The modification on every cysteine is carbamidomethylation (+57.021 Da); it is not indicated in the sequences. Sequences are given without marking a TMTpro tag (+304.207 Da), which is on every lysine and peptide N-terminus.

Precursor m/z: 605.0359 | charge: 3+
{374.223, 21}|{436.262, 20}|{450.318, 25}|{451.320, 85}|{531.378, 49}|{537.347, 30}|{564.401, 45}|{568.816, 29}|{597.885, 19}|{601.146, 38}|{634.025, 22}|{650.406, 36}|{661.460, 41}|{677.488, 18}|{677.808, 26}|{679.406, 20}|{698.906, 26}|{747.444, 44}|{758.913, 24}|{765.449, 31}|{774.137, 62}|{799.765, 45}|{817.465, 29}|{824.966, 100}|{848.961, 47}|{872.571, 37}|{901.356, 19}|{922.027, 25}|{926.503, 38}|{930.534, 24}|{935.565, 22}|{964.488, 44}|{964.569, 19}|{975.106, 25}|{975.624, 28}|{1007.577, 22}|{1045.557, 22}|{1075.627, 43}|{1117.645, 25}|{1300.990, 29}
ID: LLM[Oxidation]SLEELIK
Confidence: firm, 99%
Modifications: oxidation on M3 | Molecular formula: C70[13C]14H147N13[15N]4O23S | Share of listed intensity explained: 23% | Cleavages seen: 7 of 9 | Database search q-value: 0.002 | Species: Homo sapiens | Order not shown by the fragments: L1-L2, M3-S4
Peak labels:
- 451.320: y1
- 531.378: b2
- 564.401: y2
- 677.488: y3
- 747.444: b4-H2O
- 765.449: b4
- 935.565: y5
- 1007.577: b6

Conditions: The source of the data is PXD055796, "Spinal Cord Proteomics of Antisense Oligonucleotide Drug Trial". Organism of origin: Homo sapiens. Protein cleavage by trypsin. Acquired on Orbitrap Astral with HCD.